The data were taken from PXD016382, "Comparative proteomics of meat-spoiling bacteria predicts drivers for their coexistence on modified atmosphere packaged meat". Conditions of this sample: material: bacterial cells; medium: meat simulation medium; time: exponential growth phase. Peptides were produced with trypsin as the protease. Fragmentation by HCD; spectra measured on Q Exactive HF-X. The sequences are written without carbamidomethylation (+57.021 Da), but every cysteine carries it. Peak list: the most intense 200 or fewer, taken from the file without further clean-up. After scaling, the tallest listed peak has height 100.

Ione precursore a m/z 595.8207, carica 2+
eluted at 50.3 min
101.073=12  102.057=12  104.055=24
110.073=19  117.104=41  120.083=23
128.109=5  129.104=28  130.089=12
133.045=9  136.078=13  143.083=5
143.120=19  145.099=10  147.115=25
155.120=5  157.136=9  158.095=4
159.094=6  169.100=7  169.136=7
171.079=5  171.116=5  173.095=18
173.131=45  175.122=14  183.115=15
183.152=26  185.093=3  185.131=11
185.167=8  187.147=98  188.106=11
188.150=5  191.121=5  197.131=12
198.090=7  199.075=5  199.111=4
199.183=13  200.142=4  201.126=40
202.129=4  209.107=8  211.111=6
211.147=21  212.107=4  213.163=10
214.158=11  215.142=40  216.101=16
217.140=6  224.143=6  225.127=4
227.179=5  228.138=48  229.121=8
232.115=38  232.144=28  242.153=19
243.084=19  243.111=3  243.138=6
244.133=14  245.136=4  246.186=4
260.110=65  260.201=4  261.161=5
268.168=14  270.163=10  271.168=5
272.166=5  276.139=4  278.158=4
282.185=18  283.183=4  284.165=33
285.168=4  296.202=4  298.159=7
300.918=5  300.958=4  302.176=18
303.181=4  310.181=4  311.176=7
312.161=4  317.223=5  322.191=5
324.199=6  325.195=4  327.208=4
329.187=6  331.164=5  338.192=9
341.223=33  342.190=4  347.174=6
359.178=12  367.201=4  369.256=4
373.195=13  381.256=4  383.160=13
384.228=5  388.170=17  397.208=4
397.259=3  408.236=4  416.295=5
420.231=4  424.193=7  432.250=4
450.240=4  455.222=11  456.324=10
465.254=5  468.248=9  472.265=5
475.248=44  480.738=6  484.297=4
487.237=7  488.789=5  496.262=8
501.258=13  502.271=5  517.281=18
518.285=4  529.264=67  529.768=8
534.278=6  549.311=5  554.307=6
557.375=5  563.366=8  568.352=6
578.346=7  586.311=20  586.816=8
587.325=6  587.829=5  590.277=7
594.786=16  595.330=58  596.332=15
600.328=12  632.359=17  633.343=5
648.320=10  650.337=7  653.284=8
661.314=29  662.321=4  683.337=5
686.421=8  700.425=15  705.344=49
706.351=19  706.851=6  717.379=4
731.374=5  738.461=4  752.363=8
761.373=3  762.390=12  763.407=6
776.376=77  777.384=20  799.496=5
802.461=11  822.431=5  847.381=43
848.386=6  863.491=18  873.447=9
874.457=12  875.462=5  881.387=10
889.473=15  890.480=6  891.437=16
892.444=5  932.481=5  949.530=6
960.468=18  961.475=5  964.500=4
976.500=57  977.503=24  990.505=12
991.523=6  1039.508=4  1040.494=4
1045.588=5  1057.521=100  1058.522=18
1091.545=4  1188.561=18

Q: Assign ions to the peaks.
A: 175.122 -> y1+ +R, 232.144 -> y2+ +G, 347.174 -> y3+ +D, 517.281 -> y5+ +GL, 648.320 -> y6+ +M, 705.344 -> y7+ +G, 776.376 -> y8+ +A, 889.473 -> y9+ +I, 976.500 -> y10+ +S, 215.142 -> b2+ +TL, 302.176 -> b3+ +S, 158.095 -> y1-NH3+, 197.131 -> b2-H2O+, 284.165 -> b3-H2O+, 187.147 -> a2+, 242.153 -> int. IAG, 260.110 -> int. AGM, 272.166 -> int. SIA, 329.187 -> int. SIAG, 359.178 -> int. GMGL, 373.195 -> int. IAGM, 104.055 -> imm(M), 188.150 -> a2+ 13C, 285.168 -> b3-H2O+ 13C, 303.181 -> b3+ 13C, 518.285 -> y5+ 13C, 706.351 -> y7+ 13C, 777.384 -> y8+ 13C, 890.480 -> y9+ 13C, 977.503 -> y10+ 13C

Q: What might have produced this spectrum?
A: TLSIAGMGLDGR, 0.99